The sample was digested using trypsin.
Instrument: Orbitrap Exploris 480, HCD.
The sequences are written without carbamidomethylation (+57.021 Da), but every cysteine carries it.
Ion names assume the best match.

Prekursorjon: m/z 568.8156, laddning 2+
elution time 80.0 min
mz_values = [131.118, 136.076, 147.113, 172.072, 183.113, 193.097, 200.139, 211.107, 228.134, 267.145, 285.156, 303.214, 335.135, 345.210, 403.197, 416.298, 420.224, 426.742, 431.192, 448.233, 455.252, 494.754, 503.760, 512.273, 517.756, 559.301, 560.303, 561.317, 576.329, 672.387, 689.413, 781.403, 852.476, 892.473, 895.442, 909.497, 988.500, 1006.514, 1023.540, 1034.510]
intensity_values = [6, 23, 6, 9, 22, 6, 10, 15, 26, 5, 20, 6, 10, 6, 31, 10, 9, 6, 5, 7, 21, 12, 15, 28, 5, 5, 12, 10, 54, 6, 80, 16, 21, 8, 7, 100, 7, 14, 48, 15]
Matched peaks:
  136.076 immonium Y
  147.113 y1
  172.072 int NG
  200.139 a2
  211.107 b2-NH3
  228.134 b2
  267.145 b3-H2O
  285.156 b3
  303.214 y2
  335.135 int NGY
  345.210 y5(2+)
  416.298 y3
  426.742 y6(2+)
  431.192 b4-NH3
  455.252 y7(2+)
  503.760 y8-NH3(2+)
  512.273 y8(2+)
  559.301 y4-NH3
  560.303 precursor-NH3(2+)
  576.329 y4
  672.387 y5-NH3
  689.413 y5
  852.476 y6
  892.473 y7-NH3
  909.497 y7
  1006.514 y8-NH3
  1023.540 y8
Plausible peptides:
1. LNGYLCLRK, confident, 99%
Mods: only the fixed ones; Chemical formula: C50H85N15O13S; Theoretical neutral mass: 1135.6172 Da; Intensity explained: 79%; Measured neutral mass: 1135.617 Da